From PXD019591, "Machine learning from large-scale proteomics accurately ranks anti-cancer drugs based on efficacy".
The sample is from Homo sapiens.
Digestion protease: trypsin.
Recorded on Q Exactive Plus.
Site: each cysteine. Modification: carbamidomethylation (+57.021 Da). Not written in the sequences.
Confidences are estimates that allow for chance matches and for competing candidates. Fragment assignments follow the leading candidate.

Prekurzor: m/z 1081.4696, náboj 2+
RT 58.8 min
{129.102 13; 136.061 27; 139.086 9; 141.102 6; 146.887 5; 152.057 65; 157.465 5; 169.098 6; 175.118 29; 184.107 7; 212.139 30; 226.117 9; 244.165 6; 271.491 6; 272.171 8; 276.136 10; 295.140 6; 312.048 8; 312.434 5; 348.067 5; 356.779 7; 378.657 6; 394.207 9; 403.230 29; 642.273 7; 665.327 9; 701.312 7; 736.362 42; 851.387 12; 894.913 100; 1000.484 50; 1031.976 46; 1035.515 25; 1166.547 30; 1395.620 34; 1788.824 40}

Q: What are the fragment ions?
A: {"y1 +R": 175.12, "y3 +LD": 403.23, "y5 +FD": 665.33, "y6 +A": 736.36, "y7 +D": 851.39, "y9 +AL": 1035.52, "y10 +M": 1166.55, "y12 +ND": 1395.62, "b2 +M[Oxidation]K": 276.14, "y17-H3PO4": 1788.82, "y17-H3PO4^2+": 894.91, "b2-CH4SO": 212.14, "int. PA-CO": 141.10, "int. PA": 169.10, "int. PAG": 226.12}

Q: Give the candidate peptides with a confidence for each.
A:
  M[Oxidation]KPAGS[Phospho]VNDMALDAFDLDR (confidence 0.99)

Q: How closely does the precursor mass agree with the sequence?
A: m/z calculated: 1081.4683. Resulting error: +1.2 ppm.

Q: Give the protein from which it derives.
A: Ena/VASP-like protein (EVL, Q9UI08), residues 364 to 382.

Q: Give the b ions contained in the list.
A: b2.